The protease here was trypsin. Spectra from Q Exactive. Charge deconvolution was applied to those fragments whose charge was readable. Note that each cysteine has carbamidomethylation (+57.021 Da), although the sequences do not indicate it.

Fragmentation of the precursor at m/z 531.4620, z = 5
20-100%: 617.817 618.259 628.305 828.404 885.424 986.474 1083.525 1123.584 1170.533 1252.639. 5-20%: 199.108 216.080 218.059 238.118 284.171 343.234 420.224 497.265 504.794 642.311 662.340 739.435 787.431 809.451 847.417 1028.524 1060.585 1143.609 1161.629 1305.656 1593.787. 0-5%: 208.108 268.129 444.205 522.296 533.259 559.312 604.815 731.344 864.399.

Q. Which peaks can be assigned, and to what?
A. 199.108 [int. PT] | 218.059 [int. CG] | 284.171 [y2+] | 420.224 [b3+] | 444.205 [y3+] | 533.259 [y10-H2O++] | 618.259 [y5+] | 642.311 [b10++] | 731.344 [y6+] | 828.404 [y7+] | 885.424 [y8+] | 986.474 [y9+] | 1083.525 [y10+] | 1170.533 [b9+]

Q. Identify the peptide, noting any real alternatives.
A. KYQKEEFCGLLSSPTGPLSSCHK
Match confidence: near certain, 99%

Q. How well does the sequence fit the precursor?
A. Error +2.3 ppm vs. calculated m/z 531.4608.

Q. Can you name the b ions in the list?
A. b3, b9 and b10.

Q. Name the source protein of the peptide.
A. IgGFc-binding protein (FCGBP, Q9Y6R7), residues 1454 to 1476.